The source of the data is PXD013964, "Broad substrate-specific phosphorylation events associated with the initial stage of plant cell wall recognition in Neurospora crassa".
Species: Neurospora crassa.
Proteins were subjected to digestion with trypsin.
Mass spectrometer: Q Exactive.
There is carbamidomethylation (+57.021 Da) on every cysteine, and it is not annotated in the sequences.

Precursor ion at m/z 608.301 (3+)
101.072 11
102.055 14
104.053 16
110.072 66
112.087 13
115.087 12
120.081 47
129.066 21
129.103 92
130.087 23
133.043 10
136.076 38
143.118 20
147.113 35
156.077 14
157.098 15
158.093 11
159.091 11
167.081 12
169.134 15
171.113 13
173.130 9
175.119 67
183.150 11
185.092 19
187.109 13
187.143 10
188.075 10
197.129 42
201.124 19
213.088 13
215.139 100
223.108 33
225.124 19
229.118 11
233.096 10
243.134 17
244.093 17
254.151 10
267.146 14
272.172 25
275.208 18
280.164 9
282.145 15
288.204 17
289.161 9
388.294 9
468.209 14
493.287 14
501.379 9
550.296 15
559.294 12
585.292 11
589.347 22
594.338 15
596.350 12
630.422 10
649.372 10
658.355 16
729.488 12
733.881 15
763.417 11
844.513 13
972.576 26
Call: DLLHAVFTPSPEAM[Oxidation]AAH
Assignment confidence: tentative
Other contenders: none in contention
Precursor neutral mass: 1821.881 Da
Peak identities: y1 +H (156.077) | b2 +DL (229.118) | b5 +LHA (550.296) | b6 +V (649.372) | a2 (201.124) | E immonium (102.055) | M immonium (104.053) | H immonium (110.072) | F immonium (120.081)